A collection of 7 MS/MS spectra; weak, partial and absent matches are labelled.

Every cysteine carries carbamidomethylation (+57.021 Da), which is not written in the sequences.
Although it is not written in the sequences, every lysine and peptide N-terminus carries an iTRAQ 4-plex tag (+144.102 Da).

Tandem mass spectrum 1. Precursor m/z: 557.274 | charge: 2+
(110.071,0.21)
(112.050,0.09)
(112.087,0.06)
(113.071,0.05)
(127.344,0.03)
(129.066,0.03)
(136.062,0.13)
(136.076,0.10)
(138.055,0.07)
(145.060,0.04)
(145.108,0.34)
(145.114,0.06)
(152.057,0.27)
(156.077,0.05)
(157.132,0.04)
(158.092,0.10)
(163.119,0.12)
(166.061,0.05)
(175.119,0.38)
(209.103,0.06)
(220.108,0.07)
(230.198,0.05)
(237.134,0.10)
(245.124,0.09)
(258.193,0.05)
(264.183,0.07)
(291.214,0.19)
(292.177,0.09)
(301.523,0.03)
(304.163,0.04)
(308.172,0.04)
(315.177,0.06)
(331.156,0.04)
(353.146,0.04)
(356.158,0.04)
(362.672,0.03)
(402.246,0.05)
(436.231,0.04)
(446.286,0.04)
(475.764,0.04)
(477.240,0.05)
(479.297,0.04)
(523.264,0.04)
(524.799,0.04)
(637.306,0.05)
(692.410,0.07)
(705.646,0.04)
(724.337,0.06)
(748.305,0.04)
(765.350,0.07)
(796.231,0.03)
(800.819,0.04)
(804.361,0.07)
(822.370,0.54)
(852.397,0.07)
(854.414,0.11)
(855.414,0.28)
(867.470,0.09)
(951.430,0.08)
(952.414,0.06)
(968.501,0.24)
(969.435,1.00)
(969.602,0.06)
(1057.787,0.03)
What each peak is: y1+ +R 175.119, y4+ +SQS 477.240, y7+ +SSN 765.350, y8+ +G 822.370, b1+ +F 292.177, b3+ +GS 436.231, b4+ +S 523.264, b5+ +N 637.306, b6+ +S 724.337, b7+ +Q 852.397, y1-NH3+ 158.092, y2-NH3+ 245.124, y8-H2O+ 804.361, a1+ 264.183, imm R-NH3 112.087, cleaved tag 145.108
Match: FGSSNSQSR, 0.99
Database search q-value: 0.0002

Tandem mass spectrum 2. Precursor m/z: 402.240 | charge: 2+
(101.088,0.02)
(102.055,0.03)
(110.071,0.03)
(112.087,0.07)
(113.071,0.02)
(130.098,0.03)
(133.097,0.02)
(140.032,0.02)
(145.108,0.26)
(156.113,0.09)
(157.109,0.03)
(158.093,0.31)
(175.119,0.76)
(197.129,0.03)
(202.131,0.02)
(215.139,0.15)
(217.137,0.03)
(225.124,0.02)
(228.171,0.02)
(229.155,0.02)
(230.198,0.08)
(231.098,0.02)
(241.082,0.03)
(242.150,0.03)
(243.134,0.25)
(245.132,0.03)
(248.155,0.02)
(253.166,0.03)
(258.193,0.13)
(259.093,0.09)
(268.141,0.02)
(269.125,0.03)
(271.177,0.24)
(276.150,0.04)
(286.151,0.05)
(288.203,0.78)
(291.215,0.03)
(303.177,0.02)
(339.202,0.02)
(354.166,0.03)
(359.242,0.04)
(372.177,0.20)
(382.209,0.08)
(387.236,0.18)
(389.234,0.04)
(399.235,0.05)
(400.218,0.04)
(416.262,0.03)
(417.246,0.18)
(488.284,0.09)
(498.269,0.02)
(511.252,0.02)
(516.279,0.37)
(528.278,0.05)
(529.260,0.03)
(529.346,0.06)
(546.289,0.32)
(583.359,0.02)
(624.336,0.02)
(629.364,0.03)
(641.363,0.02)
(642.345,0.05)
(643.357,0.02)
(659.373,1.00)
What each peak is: y6+ 546.289, b1+ +I 258.193, b5+ 629.364, y6-H2O+ 528.278, y6-NH3+ 529.260, a1+ 230.198, cleaved tag 145.108
Match: IIGNSVG, 0.75

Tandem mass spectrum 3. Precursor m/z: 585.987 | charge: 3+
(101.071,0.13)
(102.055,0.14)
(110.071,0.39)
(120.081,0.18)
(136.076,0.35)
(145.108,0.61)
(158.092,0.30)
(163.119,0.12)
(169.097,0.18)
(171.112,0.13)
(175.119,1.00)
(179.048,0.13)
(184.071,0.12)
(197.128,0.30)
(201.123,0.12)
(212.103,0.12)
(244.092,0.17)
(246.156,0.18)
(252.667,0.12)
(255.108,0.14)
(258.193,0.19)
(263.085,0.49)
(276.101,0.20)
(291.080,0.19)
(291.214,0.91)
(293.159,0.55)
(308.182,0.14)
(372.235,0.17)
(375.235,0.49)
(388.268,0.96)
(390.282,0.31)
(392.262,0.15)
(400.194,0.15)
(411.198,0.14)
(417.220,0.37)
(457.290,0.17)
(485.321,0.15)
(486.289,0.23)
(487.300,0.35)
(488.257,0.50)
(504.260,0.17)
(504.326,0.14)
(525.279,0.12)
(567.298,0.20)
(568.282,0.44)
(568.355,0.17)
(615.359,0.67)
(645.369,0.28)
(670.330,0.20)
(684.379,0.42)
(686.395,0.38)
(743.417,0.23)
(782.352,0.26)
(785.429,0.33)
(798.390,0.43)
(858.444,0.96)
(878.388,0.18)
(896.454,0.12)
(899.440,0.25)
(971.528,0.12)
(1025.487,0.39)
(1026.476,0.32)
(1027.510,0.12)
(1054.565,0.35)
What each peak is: y1+ +R 175.119, y4+ +GGQ 417.220, y5+ +A 488.257, y6++ +P 293.159, y7+ +V 684.379, y8+ +T 785.429, b1+ +L 258.193, b3+ +TQ 487.300, b4+ +Q 615.359, b5+ +A 686.395, b6+ +G 743.417, b7+ +D 858.444, b8+ +L 971.528, y1-NH3+ 158.092, y4-NH3+ 400.194, y6-NH3+ 568.282, b9-H2O+ 1054.565, internal-AGD 244.092, internal-PAGGQ 411.198, imm Q 101.071, cleaved tag 145.108
Match: LTQQAGDLTVPAGGQR, 0.99
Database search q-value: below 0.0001

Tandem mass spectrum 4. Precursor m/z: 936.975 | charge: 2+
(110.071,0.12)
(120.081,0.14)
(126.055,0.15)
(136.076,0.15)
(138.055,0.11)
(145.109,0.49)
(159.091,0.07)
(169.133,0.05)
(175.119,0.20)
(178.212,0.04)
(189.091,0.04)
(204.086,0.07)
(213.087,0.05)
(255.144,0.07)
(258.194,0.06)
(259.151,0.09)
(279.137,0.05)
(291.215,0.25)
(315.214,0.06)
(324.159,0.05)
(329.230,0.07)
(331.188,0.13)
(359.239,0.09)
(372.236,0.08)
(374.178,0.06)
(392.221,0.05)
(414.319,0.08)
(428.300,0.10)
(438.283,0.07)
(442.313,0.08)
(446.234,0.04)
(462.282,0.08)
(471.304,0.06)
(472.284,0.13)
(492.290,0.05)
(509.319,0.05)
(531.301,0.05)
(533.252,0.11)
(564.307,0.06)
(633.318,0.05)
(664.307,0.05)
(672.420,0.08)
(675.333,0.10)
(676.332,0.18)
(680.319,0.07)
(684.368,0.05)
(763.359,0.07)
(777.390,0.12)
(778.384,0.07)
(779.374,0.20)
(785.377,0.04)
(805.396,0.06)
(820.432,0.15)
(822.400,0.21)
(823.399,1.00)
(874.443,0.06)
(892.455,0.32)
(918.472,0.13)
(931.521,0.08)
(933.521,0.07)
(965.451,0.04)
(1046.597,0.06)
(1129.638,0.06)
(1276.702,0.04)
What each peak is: y1+ +R 175.119, y4+ +LSP 472.284, y6+ +PD 684.368, b3+ +FGL 462.282, b5+ +CY 785.377, y2-NH3+ 255.144, b2-H2O+ 331.188, imm F 120.081, imm Y 136.076, cleaved tag 145.109
Match: FGLCYLQYPDLSPR, 0.90
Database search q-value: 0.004

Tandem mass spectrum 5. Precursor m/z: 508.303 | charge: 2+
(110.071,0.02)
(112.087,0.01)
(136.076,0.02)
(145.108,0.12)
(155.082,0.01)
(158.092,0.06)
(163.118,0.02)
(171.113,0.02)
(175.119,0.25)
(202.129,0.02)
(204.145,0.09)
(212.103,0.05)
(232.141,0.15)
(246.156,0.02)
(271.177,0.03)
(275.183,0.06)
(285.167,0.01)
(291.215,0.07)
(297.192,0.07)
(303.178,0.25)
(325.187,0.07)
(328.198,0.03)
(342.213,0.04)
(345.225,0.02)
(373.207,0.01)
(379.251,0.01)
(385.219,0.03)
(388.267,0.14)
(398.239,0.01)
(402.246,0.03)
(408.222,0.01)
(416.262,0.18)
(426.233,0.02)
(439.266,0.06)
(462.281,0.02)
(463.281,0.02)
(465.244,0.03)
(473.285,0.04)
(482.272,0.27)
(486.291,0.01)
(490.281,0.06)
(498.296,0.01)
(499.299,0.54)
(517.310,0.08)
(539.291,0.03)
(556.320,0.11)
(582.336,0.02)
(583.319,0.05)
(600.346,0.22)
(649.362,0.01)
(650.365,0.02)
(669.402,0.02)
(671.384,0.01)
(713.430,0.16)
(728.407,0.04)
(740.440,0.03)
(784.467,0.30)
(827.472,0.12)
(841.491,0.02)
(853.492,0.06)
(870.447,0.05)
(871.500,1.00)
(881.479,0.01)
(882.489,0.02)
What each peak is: y1+ +R 175.119, y3+ +GL 345.225, y4+ +G 402.246, y5+ +P 499.299, y6+ +T 600.346, y7+ +I 713.430, y8+ +A 784.467, b1+ +S 232.141, b2+ +A 303.178, b3+ +I 416.262, b4+ +T 517.310, b6+ +PG 671.384, b7+ +G 728.407, b8+ +L 841.491, y1-NH3+ 158.092, y2-NH3+ 271.177, y3-NH3+ 328.198, y4-NH3+ 385.219, y5-NH3+ 482.272, y6-H2O+ 582.336, y6-NH3+ 583.319, b2-H2O+ 285.167, a1+ 204.145, a2+ 275.183, a3+ 388.267, internal-PG 155.082, internal-GL 171.113, internal-PGG 212.103, internal-PGGL 325.187, imm R-NH3 112.087, cleaved tag 145.108
Match: SAITPGGLR, 0.99
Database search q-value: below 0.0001

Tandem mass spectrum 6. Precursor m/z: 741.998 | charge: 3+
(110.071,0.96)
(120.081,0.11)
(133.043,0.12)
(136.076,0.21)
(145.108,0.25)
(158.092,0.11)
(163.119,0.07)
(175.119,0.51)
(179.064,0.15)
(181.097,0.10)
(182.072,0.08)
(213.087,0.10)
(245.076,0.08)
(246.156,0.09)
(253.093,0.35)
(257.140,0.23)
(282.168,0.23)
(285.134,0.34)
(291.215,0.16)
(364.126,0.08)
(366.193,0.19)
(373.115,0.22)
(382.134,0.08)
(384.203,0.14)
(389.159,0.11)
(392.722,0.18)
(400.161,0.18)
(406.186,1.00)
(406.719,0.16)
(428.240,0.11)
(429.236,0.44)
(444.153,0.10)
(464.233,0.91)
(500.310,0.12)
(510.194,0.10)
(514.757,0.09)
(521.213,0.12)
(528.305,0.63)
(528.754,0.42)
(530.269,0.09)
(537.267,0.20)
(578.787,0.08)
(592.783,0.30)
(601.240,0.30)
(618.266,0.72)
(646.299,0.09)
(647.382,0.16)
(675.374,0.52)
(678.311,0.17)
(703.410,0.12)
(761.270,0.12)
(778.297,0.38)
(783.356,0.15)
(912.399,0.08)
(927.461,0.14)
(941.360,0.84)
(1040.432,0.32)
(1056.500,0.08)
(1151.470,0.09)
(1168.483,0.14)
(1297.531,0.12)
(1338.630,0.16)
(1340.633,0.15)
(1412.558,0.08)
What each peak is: y1+ +R 175.119, y2+ +A 246.156, y3+ +C 406.186, y4+ +D 521.213, y5+ +P 618.266, y6+ +C 778.297, y7+ +Y 941.360, y8+ +V 1040.432, y9+ +Q 1168.483, y10+ +E 1297.531, y11+ +D 1412.558, b1+ +H 282.168, b2+ +F 429.236, b3+ +V 528.305, b4+ +F 675.374, b5++ +H 406.719, b6+ +D 927.461, b6++ 464.233, b7+ +E 1056.500, b7++ 528.754, b8++ +Q 592.783, y1-NH3+ 158.092, y3-NH3+ 389.159, y5-NH3+ 601.240, y6-NH3+ 761.270, y9-NH3+ 1151.470, a3+ 500.310, a4+ 647.382, internal-PD 213.087, internal-DE 245.076, internal-HD 253.093, internal-FH-CO 257.140, internal-FH 285.134, internal-HDE-H2O 364.126, internal-CPD 373.115, internal-HDE 382.134, internal-VFH 384.203, internal-FHD 400.161, internal-PDCA 444.153, internal-HDEQ 510.194, imm H 110.071, imm F 120.081, imm C(cam) 133.043, imm Y 136.076, cleaved tag 145.108
Match: HFVFHDEQVYCPDCAR, 0.99
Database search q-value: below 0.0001

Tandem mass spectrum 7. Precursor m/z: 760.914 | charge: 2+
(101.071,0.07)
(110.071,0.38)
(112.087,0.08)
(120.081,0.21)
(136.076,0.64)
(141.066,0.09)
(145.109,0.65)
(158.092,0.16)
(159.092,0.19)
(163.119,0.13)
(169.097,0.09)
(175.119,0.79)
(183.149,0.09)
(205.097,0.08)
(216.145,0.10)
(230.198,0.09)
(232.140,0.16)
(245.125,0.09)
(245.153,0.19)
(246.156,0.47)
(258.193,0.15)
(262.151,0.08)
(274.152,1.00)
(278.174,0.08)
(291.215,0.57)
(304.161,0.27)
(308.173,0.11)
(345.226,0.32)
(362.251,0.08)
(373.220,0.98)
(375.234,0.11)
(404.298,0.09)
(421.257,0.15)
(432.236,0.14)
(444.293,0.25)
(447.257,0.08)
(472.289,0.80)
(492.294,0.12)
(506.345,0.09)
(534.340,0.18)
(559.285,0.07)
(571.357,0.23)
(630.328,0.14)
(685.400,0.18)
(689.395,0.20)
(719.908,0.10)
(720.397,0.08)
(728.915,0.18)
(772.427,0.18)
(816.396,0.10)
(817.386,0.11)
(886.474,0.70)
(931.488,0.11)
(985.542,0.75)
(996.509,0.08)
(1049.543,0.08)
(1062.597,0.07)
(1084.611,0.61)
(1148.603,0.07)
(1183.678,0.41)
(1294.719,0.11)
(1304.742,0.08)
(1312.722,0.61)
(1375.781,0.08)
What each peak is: y1+ +R 175.119, y2+ +S 262.151, y3+ +L 375.234, y6+ +LNS 689.395, y9+ +VNM[Oxidation] 1049.543, y10+ +V 1148.603, b1+ +E 274.152, b2+ +V 373.220, b3+ +V 472.289, b4+ +V 571.357, b5+ +N 685.400, y1-NH3+ 158.092, y2-NH3+ 245.125, y5-NH3+ 559.285, y7-CH4SO+ 772.427, y8-CH4SO+ 886.474, y9-CH4SO+ 985.542, y10-CH4SO+ 1084.611, y11-CH4SO+ 1183.678, a1+ 246.156, a2+ 345.226, a3+ 444.293, precursor-CH4SO++ 728.915, imm R-NH3 112.087, cleaved tag 145.109
Match: EVVVNM[Oxidation]LNSLSR, 0.99
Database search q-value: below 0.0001

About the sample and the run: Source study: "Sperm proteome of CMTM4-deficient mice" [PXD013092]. The sample analysed here came from Mus musculus. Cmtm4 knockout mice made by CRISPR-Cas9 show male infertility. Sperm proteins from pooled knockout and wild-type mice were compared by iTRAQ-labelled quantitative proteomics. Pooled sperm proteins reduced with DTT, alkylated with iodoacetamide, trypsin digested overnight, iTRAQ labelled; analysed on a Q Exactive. Sample details: material: sperm; itraq mix: Cmtm4 knockout and wild type. The protease used was trypsin. Instrument: Q Exactive.